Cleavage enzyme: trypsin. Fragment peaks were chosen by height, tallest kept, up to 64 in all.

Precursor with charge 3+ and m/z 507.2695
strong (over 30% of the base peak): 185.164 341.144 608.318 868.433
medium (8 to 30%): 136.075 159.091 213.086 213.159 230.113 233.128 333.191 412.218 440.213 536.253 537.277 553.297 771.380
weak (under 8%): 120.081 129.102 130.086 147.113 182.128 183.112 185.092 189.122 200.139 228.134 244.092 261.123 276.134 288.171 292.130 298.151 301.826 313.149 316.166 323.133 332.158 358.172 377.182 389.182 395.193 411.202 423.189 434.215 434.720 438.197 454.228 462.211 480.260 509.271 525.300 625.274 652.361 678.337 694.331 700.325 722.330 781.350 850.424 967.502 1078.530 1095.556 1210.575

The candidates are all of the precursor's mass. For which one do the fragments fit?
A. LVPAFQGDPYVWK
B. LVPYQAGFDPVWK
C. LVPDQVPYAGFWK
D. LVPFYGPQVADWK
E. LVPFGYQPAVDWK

Option C: LVPDQVPYAGFWK.

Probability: 99%
What each peak is:
868.433 → y_7
341.144 → PDQ internal
185.164 → a_2
608.318 → y_5
537.277 → y_4
771.380 → y_6
440.213 → VPDQ internal
333.191 → y_2
213.086 → PD internal
213.159 → b_2
159.091 → imm W
136.075 → imm Y
233.128 → PY-CO internal
553.297 → b_5
389.182 → PYAG internal
261.123 → PY internal
480.260 → y_3
722.330 → PYAGFW internal
967.502 → y_8
434.720 → y_7++
1210.575 → y_10
332.158 → PYA internal
185.092 → PD-CO internal
525.300 → a_5
147.113 → y_1
244.092 → DQ internal
120.081 → imm F
700.325 → PDQVPY internal
129.102 → y_1-H2O
276.134 → AGF internal
316.166 → y_2-NH3
130.086 → y_1-NH3
228.134 → QV internal
200.139 → QV-CO internal
1078.530 → y_9-NH3
652.361 → b_6
462.211 → AGFW internal
292.130 → YAG internal
1095.556 → y_9